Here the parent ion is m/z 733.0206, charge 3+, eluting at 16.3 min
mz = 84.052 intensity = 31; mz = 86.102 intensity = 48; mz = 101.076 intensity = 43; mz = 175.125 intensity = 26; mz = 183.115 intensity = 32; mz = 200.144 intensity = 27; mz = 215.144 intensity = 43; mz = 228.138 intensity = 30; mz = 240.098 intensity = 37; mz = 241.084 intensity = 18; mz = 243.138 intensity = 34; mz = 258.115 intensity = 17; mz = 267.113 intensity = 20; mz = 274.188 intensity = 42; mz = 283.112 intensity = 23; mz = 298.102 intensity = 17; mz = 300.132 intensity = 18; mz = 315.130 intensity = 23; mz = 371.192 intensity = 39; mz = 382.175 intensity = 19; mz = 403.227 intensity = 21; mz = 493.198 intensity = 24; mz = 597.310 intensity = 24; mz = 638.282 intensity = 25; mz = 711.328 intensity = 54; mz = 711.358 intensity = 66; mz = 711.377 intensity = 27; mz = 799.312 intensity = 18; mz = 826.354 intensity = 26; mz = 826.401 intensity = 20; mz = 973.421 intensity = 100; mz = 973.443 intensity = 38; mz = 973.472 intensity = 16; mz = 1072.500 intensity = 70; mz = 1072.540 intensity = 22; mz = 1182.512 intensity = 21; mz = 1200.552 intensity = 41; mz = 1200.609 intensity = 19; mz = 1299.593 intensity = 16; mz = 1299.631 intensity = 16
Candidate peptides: {"IEQVNGQEVQVFDNGHEVR": 0.99}
Mods: none; Elemental formula: C93H145N29O33; Error: -7.3 ppm; Explained intensity: 42%; Bonds covered: 12 of 18; Measured neutral mass: 2196.040 Da
Peak labels:
y9	1072.500
y6	711.358
a2	215.144
y2	274.188
y10	1200.552
b3	371.192
y8	973.443
b2	243.138
y1	175.125
y5	597.310
internal-GQE	315.130
y3	403.227
y7	826.401
internal-NGQ	300.132
y11	1299.631

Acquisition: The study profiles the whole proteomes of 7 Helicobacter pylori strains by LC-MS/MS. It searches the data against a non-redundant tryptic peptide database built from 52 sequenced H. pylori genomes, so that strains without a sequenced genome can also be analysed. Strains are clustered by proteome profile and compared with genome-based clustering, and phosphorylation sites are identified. Recorded for this sample: organism: Helicobacter pylori. Enzyme: trypsin.